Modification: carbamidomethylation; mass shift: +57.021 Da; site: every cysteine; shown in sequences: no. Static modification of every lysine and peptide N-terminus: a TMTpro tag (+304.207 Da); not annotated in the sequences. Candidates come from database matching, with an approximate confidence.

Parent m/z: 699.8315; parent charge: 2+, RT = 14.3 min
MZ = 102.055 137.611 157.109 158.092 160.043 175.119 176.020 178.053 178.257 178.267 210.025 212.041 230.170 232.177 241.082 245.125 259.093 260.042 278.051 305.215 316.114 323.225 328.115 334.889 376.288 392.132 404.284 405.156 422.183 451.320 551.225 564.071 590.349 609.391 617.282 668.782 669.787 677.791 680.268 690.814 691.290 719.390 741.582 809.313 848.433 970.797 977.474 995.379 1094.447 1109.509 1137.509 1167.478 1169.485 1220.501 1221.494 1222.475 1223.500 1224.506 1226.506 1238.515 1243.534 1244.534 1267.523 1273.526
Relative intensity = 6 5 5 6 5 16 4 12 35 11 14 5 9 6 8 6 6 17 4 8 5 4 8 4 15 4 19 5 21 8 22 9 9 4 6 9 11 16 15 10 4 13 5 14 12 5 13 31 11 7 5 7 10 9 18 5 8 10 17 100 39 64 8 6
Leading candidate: VGEEEECSR
Match probability: 99%
Modified residues: only the fixed ones
Formula: C49[13C]7H92N14[15N]2O23S
Mass error: +4.8 ppm
Bonds covered: 7 of 8
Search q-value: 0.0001
Protein match: Myosin-14 (Myh14, Q6URW6)
Residues: 952-960
Marked peaks: 175.119 -> y1 | 422.183 -> y3 | 551.225 -> y4 | 680.268 -> y5 | 809.313 -> y6 | 405.156 -> y6++ | 995.379 -> y8 | 404.284 -> b1 | 590.349 -> b3 | 719.390 -> b4 | 848.433 -> b5 | 977.474 -> b6 | 1137.509 -> b7 | 157.109 -> y1-H2O | 158.092 -> y1-NH3 | 245.125 -> y2-NH3 | 376.288 -> a1 | 1109.509 -> a7 | 316.114 -> int GEE | 102.055 -> immonium E | 305.215 -> cleaved tag

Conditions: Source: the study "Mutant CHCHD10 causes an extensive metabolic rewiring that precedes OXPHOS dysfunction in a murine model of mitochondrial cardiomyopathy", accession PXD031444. Sample organism: Mus musculus. Recorded for this sample: material: heart. Enzymatic digestion was performed using trypsin. Instrument used: Orbitrap Fusion Lumos. Fragmentation used: HCD.